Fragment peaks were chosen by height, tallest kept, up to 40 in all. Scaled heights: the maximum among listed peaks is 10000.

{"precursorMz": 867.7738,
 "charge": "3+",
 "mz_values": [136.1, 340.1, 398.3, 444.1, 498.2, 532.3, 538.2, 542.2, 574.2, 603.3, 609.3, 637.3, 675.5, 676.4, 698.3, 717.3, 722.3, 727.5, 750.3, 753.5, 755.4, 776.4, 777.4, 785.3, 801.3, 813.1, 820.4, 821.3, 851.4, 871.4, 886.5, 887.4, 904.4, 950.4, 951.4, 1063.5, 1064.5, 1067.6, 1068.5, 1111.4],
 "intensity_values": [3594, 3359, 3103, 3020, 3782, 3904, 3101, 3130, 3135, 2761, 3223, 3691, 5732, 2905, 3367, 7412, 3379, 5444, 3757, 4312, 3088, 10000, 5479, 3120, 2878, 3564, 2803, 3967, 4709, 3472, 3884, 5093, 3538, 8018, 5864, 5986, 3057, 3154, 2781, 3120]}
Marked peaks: 136.1 [immonium Y], 532.3 [b10 2+], 538.2 [b5], 637.3 [b6], 675.5 [y7], 676.4 [y7 isotope], 750.3 [b7], 776.4 [y8], 777.4 [y8 isotope], 821.3 [b8], 904.4 [y9], 950.4 [b9], 951.4 [b9 isotope], 1063.5 [b10], 1064.5 [b10 isotope], 1067.6 [y10]
Putative peptide: VGN[+0.9840]HEVIAELLDENYQTSTGGIIK (80%)
Measured neutral mass: 2600.300 Da

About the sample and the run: Taxon: Trichodesmium erythraeum IMS101. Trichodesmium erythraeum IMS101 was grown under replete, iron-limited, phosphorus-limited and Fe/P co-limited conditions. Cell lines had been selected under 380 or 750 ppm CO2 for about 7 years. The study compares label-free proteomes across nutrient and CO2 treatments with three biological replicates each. Recorded for this sample: strain: IMS101. Cleavage enzyme: trypsin. Tandem mass spectra were obtained on Orbitrap Fusion. MS2 resolution: low (0.5 m/z tolerance).